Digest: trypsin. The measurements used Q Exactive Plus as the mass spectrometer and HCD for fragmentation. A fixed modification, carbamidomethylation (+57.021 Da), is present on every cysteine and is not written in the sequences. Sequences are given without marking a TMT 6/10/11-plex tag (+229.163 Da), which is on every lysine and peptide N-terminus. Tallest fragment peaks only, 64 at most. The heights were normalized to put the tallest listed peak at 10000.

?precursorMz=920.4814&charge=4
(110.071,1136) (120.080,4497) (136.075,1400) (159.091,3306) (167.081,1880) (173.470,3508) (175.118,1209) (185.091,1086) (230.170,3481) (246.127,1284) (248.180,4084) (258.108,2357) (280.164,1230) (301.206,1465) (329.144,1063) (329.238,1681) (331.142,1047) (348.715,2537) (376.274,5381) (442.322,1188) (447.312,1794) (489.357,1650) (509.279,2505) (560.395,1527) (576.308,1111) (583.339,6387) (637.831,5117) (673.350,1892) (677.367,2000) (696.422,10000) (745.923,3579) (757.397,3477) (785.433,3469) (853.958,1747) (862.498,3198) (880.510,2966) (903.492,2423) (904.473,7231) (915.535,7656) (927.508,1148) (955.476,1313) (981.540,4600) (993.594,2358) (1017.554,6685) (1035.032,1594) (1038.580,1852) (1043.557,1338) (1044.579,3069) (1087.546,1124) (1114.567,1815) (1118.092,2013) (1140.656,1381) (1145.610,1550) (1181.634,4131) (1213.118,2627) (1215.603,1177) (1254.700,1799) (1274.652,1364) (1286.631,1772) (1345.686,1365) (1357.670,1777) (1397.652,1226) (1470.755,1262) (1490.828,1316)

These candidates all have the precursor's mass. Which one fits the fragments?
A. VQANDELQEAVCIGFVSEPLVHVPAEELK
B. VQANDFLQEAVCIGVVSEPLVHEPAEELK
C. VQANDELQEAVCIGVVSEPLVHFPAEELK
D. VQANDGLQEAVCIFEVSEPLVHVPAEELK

B

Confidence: 0.90
Fragment annotation:
y6: 915.535
b6: 904.473
b7: 1017.554
y1: 376.274
y16++: 981.540
immonium F: 120.080
y8: 1181.634
y11++: 745.923
cleaved tag: 230.170
b5: 757.397
y7: 1044.579
y14++: 903.492
internal-QE: 258.108
y18++: 1118.092
y13++: 853.958
b1: 329.238
y2: 489.357
b8: 1145.610
b10: 1345.686
b9: 1274.652
y11: 1490.828
immonium H: 110.071
internal-PLVHE: 576.308
internal-QEA: 329.144
internal-AVC: 331.142